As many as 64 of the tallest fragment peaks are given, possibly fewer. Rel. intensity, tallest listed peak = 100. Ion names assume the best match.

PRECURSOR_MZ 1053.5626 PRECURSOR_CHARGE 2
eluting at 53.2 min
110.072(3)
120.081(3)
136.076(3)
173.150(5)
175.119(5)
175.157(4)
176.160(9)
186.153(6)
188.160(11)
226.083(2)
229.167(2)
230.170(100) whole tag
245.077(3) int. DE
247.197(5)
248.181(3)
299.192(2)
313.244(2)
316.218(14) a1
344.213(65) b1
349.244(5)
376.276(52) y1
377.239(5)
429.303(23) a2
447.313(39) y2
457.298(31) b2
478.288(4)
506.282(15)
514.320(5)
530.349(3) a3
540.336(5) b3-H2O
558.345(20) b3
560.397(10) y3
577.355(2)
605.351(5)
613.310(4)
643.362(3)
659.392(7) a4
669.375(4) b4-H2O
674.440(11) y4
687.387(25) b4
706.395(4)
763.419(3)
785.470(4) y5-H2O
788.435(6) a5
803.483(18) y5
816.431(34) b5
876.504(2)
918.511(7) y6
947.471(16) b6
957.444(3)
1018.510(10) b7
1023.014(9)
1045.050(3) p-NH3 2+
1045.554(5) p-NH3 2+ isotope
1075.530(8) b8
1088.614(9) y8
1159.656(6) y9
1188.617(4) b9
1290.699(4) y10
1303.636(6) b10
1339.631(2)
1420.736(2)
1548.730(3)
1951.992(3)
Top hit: [+229.1629]-NLTEEMAGLDENIAK[+229.1629]
Estimated confidence: near certain, 99%
Elemental formula: C84[13C]8H154N20[15N]2O31S
Error: +1.2 ppm
Share of listed intensity explained: 79%
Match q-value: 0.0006

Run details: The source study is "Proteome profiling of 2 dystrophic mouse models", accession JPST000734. Source organism: Mus musculus. Recorded for this sample: strain: C57BL/6 background; material: tibialis anterior muscle; health: mixed: healthy and Duchenne muscular dystrophy models; time: 16 weeks of age; multiplexed genotypes: wild type, mdx, mdx52 (3 mice each); fraction: IEF fraction 31. Enzyme used for proteolysis: trypsin. Instrument: Q Exactive, HCD.